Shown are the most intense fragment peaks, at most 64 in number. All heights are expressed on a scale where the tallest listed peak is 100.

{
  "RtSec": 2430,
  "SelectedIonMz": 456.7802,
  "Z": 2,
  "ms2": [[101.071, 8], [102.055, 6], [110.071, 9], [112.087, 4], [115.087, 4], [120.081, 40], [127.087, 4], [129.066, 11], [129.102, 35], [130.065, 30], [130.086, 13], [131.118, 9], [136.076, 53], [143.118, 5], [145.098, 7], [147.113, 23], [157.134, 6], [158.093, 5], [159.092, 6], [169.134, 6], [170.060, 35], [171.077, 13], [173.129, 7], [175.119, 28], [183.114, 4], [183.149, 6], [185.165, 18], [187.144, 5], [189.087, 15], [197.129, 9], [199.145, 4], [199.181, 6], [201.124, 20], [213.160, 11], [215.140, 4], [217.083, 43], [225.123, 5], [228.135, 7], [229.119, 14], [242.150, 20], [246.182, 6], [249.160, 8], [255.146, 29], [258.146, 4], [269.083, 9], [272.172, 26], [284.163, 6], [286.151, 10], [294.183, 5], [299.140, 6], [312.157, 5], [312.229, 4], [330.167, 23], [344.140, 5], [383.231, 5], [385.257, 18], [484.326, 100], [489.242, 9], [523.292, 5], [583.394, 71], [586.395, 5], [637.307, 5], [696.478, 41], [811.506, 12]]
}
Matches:
* TDIVVIPR (firm)
Formula: C41H73N11O12 | Share of listed intensity explained: 50%
Fragment ions: 112.087 -> immonium R-NH3, 158.093 -> y1-NH3, 175.119 -> y1, 185.165 -> int IV-CO, 189.087 -> a2, 199.145 -> int VV, 201.124 -> int DI-CO, 213.160 -> int IV, 217.083 -> b2, 229.119 -> int DI, 255.146 -> y2-NH3, 272.172 -> y2, 312.157 -> b3-H2O, 312.229 -> int IVV, 330.167 -> b3, 385.257 -> y3, 484.326 -> y4, 583.394 -> y5, 696.478 -> y6, 811.506 -> y7

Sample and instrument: The sample: organism: Pseudodiploria clivosa; material: coral nubbin (tissue with skeleton). The digesting enzyme was trypsin. The experiment used Orbitrap Fusion Lumos as its mass spectrometer.